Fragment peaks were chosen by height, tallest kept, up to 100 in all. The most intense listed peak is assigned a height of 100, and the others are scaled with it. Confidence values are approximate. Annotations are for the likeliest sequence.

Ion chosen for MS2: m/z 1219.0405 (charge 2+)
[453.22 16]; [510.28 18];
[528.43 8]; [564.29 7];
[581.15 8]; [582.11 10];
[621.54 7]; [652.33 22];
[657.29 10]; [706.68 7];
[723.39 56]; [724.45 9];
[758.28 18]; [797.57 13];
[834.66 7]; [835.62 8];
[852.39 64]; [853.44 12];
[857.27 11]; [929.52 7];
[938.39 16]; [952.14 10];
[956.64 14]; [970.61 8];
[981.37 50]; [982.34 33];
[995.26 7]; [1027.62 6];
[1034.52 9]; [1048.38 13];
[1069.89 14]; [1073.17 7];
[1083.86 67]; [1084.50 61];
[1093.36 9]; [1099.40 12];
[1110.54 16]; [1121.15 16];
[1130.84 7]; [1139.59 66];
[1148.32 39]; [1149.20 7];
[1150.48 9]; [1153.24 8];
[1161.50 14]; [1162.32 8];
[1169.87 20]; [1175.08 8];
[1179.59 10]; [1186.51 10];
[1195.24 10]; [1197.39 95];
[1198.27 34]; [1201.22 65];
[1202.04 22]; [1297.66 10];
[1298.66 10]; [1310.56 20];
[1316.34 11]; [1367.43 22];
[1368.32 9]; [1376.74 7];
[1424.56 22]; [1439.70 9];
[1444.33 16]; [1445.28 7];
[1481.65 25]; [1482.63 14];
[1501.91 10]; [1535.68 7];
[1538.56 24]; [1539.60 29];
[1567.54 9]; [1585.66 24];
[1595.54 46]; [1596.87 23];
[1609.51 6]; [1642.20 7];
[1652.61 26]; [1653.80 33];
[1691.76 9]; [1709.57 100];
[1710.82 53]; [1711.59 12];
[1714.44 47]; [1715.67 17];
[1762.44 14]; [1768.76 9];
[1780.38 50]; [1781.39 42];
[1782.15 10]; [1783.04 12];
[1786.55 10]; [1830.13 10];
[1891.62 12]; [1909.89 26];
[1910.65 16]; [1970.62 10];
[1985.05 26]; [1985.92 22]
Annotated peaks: y3 +YDR 453.22, y4 +Q 581.15, y5 +A 652.33, y6 +A 723.39, y7 +E 852.39, y8 +E 981.37, y9 +E 1110.54, y10 +S 1197.39, y11 +I 1310.56, y12 +G 1367.43, y13 +G 1424.56, y14 +G 1481.65, y15 +G 1538.56, y16 +G 1595.54, y17 +G 1652.61, y18 +G 1709.57, y19 +A 1780.38, y20 +E 1909.89, y22 2+ +KE 1083.86, y23 2+ +E 1148.32, b4 528.43, b5 +E 657.29, b17 1585.66, b18 +E 1714.44, y9-NH3 1093.36, y23-H2O 2+ 1139.59, b4-H2O 510.28, b10-H2O 938.39, b11-H2O 995.26, b16-NH3 1439.70, b17-H2O 1567.54, b19-NH3 1768.76, y6 isotope 724.45, y7 isotope 853.44, y8 isotope 982.34, y10 isotope 1198.27, y12 isotope 1368.32, y14 isotope 1482.63, y19 isotope 1781.39
Proposed sequence: (ac)-VEKEEAGGGGGGGISEEEAAQYDR
Assignment confidence: confident
Other candidates: none
Elemental formula: C99H153N29O43
Error: -0.5 ppm
Share of listed intensity explained: 57%
Cleavages seen: 20 of 23
From protein: SUMO-activating enzyme subunit 1 (Sae1, Q9R1T2)
Position in protein: 2-25
Organism: Mus musculus
Measured neutral mass: 2436.066 Da

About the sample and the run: The origin of the sample is Mus musculus. Tissue protein extracts separated by SDS-PAGE (65 µg), gel slices digested in-gel with trypsin; phosphopeptides enriched by SCX fractionation and IMAC; LC-MS/MS on LTQ-Velos-Orbitrap. Digestion was done with trypsin. The experiment used CID for fragmentation. Fragment tolerance: 0.5 m/z.